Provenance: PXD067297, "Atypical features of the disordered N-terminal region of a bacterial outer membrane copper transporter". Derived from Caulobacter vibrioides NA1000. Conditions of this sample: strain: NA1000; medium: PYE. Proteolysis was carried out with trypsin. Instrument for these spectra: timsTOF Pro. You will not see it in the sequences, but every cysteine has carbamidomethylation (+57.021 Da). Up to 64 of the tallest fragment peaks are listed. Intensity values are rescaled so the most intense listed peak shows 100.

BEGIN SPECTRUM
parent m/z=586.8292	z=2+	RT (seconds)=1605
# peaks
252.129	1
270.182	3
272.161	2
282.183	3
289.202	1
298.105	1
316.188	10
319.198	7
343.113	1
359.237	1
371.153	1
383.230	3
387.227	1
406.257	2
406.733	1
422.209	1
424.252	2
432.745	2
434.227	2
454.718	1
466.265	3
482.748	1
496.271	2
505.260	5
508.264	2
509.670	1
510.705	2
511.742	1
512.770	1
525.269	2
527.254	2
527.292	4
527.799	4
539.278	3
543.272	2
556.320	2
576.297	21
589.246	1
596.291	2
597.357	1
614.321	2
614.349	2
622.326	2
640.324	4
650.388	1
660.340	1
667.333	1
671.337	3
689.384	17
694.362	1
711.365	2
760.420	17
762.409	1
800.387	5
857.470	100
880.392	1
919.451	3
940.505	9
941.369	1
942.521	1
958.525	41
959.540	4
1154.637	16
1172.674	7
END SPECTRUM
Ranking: {"TLTPAIAADTAK": 0.99}
PTMs: none
Chemical formula: C51H89N13O18
Mass error: -0.9 ppm
Share of listed intensity explained: 71%
Cleavages seen: 8 of 11
Source protein: Serine protease, peptidase family S9A (CCNA_03802, A0A0H3CD87)
Residues: 16-27
Stretches of unproven order: T1-L2, T10-K12
Fragment matches: 282.18 (internal-PAI) | 316.19 (b3) | 319.20 (y3) | 383.23 (internal-LTPA) | 434.23 (y4) | 466.27 (b5-H2O) | 505.26 (y5) | 527.29 (y11-H2O++) | 527.80 (y11-NH3++) | 539.28 (internal-PAIAAD) | 576.30 (y6) | 597.36 (b6) | 650.39 (b7-H2O) | 689.38 (y7) | 760.42 (y8) | 857.47 (y9) | 940.51 (y10-H2O) | 958.53 (y10)